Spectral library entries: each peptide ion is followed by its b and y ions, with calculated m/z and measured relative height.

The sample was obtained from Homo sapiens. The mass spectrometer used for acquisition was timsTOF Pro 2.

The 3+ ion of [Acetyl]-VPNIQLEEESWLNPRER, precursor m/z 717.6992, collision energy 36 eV
779.386:49[y12++] 843.416:66[y13++] 899.958:36[y14++] 956.979:100[y15++] 965.494:26[b8]

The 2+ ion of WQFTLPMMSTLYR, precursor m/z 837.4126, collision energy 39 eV
315.145:100[b2] 338.182:27[y2] 451.266:5[y3] 462.214:40[b3] 552.314:39[y4]
563.261:44[b4] 639.346:24[y5] 676.345:24[b5] 770.387:22[y6] 773.398:18[b6]
901.427:10[y7] 904.439:11[b7] 998.480:59[y8] 1111.564:22[y9] 1212.612:21[y10]
1359.680:45[y11]

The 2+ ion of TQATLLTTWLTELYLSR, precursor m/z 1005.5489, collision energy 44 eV
375.235:63[y3] 515.282:52[b5] 538.298:28[y4] 628.366:100[b6] 651.382:25[y5]
729.414:39[b7] 780.425:35[y6] 830.462:25[b8] 881.473:52[y7] 994.557:13[y8]
1016.541:49[b9] 1129.625:15[b10] 1180.636:32[y9] 1281.684:38[y10] 1382.731:39[y11]
1495.816:90[y12] 1608.900:13[y13]

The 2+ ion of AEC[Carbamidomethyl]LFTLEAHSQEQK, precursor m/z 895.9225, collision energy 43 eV
361.118:63[b3] 404.214:9[y3] 474.202:27[b4] 619.305:77[y5] 621.270:23[b5]
722.318:27[b6] 756.363:41[y6] 827.401:100[y7] 956.443:8[y8] 1069.527:18[y9]
1170.575:32[y10] 1172.541:9[b10] 1259.573:20[b11] 1317.643:31[y11] 1430.727:8[y12]

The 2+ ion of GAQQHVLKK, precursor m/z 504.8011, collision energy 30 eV
257.124:48[b3] 275.208:75[y2] 385.183:45[b4] 388.292:65[y3] 487.360:35[y4]
522.242:100[b5] 621.310:18[b6] 624.419:46[y5] 752.478:88[y6] 880.536:63[y7]

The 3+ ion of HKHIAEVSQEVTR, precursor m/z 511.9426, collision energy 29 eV
266.161:22[b2] 408.230:88[b7++] 504.278:17[y4] 516.304:62[b4] 566.304:79[y10++]
632.336:41[y5] 716.384:100[b6] 719.368:79[y6] 818.437:52[y7] 902.484:45[b8]
1018.516:50[y9]

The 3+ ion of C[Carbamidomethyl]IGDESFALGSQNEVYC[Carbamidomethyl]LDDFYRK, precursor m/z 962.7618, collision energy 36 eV
446.170:52[b4] 558.761:71[y8++] 575.213:67[b5] 662.245:22[b6] 728.373:39[y5]
809.313:38[b7] 811.369:24[y12++] 918.915:40[y14++] 947.425:9[y15++] 956.484:52[y7]
1221.057:9[y20++] 1278.571:100[y21++] 1279.578:9[y9] 1363.624:42[y23++]

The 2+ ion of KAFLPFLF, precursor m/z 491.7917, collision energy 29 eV
279.170:100[y2] 347.208:33[b3] 460.292:96[b4] 523.292:30[y4] 557.345:59[b5]
704.413:96[b6] 817.497:15[b7]

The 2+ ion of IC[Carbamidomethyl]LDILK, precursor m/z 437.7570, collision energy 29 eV
260.197:100[y2] 274.122:43[b2] 373.281:41[y3] 387.206:45[b3] 488.308:57[y4]
502.233:78[b4] 601.392:65[y5] 615.317:9[b5] 761.423:95[y6]